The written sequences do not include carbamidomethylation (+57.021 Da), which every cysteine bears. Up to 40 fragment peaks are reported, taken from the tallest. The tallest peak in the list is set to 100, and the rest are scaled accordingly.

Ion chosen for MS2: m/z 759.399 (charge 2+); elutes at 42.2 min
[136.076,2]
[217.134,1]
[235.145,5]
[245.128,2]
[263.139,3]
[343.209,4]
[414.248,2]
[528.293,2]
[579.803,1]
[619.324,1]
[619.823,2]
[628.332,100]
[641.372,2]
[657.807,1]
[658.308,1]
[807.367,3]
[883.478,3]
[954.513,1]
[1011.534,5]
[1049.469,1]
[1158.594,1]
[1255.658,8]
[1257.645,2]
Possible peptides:
1. YVPFGANQLNAPAR 99%
Modified residues: none; Matched intensity: 93%; Organism: Homo sapiens; Observed mass: 1516.783 Da
Ion assignments:
628.33,y12++
1255.66,y12
235.15,a2
1011.53,y10
343.21,y3
263.14,b2
883.48,y8
619.82,y12-NH3++
245.13,b2-H2O
136.08,imm(Y)
414.25,y4
528.29,y5
641.37,y6
1158.59,y11
579.80,y11++
954.51,y9

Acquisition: Sampled organism(s): Homo sapiens. Frag. method: HCD.